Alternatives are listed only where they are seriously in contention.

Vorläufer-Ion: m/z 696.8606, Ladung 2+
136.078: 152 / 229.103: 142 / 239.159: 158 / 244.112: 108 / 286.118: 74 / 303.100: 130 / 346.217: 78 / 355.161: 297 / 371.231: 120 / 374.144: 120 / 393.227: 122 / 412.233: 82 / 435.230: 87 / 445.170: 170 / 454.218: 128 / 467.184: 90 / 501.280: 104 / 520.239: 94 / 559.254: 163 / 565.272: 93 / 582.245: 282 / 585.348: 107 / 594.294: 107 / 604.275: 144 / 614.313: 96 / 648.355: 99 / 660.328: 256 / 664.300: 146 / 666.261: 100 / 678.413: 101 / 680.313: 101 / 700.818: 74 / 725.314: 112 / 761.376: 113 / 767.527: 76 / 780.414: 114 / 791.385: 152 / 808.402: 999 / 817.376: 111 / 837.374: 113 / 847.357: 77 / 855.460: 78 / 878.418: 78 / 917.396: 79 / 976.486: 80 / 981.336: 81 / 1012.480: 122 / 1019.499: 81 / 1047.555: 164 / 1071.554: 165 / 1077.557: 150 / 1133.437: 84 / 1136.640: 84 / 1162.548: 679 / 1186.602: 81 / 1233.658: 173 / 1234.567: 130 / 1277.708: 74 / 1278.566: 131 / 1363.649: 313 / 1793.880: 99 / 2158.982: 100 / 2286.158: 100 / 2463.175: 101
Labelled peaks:
ion	m/z
b2	303.100
b3	374.144
b4	445.170
b5	582.245
b7	808.402
b9	976.486
b10	1047.555
b11	1162.548
y10-H2O++	501.280
a7	780.414
internal PAAD	355.161
internal AAHL	393.227
Assignment: (+42.01)-MEAAHLLPAADVL (prob. 99%)
Chemical formula: C62H101N15O19S
Theoretical neutral mass: 1391.7119 Da
Bonds covered: 8 of 12
Protein match: Sarcoplasmic/endoplasmic reticulum calcium ATPase 3 (ATP2A3, Q93084)
Protein positions: 1-13
Neutral mass: 1391.707 Da
Order taken from the database: M1-E2, P8-A9, V12-L13

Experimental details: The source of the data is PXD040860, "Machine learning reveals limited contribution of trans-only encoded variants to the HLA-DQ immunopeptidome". The sample material stems from Homo sapiens. Sample details: run type: fraction series; strain: IHW09013; material: HLA-homozygous B lymphoblastoid cells; medium: RPMI with 15% fetal bovine serum and sodium pyruvate; extract: HLA-DQ-bound peptides (SPVL3 antibody affinity eluate); fraction: RP-HPLC fraction 27. Enzyme field: none; sample not digested. The measurements were made on TripleTOF 5600.